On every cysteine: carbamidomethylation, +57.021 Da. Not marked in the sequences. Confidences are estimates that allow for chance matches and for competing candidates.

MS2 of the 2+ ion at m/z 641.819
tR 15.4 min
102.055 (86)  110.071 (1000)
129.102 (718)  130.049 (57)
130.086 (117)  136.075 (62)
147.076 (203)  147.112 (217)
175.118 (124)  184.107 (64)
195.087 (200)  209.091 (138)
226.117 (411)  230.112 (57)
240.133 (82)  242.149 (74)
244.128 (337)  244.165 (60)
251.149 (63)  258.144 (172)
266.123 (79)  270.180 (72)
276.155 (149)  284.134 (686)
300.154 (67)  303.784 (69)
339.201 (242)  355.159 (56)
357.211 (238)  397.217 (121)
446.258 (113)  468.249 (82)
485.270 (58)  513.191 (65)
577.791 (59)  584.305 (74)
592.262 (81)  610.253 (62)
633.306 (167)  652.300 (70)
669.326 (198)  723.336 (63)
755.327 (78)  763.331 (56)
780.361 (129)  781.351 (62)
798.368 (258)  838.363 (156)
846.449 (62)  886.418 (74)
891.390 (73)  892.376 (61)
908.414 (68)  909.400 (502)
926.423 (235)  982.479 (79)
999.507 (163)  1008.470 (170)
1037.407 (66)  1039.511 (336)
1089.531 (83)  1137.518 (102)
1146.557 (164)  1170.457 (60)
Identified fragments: 147.076 y1 +Q; 284.134 y2 +H; 397.217 y3 +L; 468.249 y4 +A; 669.326 y6 +SN; 798.368 y7 +E; 926.423 y8 +Q; 1039.511 y9 +L; 584.305 y10²⁺ +K; 244.128 b2 +DK; 357.211 b3 +L; 485.270 b4 +Q; 886.418 b8; 999.507 b9 +L; 130.049 y1-NH3; 266.123 y2-H2O; 652.300 y6-NH3; 780.361 y7-H2O; 781.351 y7-NH3; 908.414 y8-H2O; 909.400 y8-NH3; 226.117 b2-H2O; 339.201 b3-H2O; 982.479 b9-NH3; 633.306 precursor-NH3²⁺; 242.149 LQ internal; 251.149 LH internal; 102.055 imm(E); 110.071 imm(H)
Putative peptide: DKLQESNALHQ
Conf.: 0.99
Modifications: none
Chemical formula: C53H87N17O20
Monoisotopic mass: 1281.6313 Da
Backbone bonds with an ion: 9 of 10
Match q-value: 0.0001
Cleavage: one end was not made by the enzyme
Stretches of unproven order: S6-N7

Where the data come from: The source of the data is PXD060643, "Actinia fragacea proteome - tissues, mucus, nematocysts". Source species: Actinia fragacea. Proteolysis: trypsin. Instrument used: Q Exactive HF. Fragmentation used: HCD.